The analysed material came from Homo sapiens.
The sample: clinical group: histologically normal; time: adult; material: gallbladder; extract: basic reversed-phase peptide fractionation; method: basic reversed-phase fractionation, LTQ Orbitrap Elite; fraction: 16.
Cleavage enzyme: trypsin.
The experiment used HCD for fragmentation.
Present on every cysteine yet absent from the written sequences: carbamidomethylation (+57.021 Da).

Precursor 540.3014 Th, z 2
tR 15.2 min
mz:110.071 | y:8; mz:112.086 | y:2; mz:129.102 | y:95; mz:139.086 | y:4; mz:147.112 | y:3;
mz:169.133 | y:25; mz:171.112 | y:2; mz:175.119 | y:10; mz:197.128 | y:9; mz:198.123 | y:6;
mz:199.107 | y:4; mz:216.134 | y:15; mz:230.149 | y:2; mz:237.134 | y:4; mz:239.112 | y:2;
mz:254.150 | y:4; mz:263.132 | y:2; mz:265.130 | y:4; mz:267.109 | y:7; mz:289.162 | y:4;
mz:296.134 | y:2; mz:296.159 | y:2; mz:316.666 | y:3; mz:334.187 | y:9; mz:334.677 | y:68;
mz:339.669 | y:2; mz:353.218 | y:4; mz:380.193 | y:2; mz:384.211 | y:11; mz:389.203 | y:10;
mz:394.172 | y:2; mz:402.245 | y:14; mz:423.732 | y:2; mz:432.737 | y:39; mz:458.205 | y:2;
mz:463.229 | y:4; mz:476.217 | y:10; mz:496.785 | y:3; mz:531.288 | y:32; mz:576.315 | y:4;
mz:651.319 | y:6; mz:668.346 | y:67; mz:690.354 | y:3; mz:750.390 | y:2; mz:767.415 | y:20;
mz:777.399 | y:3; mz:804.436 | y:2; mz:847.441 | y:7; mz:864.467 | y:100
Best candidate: SKPVHELNR
Confidence in the match: 0.99
Elemental formula: C46H78N16O14 | Calculated monoisotopic mass: 1078.5883 Da | Error: -0.1 ppm | Share of listed intensity explained: 76% | Backbone bonds with an ion: 8 of 8 | Protein: Matrix Gla protein (MGP, P08493) | Protein positions: 62-70 | Neutral mass: 1078.588 Da | Order taken from the database: none
Marked peaks:
Imm-H	110.071
Imm-R-NH3	112.086
int(PV-CO)	169.133
y1	175.119
int(PV)	197.128
b2-H2O	198.123
b2-NH3	199.107
b2	216.134
int(VH)	237.134
int(HE-CO)	239.112
int(HE)	267.109
y2	289.162
b3-NH3	296.159
int(PVH)	334.187
y5²⁺	334.677
int(HEL)	380.193
y6²⁺	384.211
y3	402.245
y7-H2O²⁺	423.732
y7²⁺	432.737
int(PVHE)	463.229
y8²⁺	496.785
y4	531.288
int(PVHEL)	576.315
y5-NH3	651.319
y5	668.346
int(PVHELN)	690.354
y6-NH3	750.390
y6	767.415
y7-NH3	847.441
y7	864.467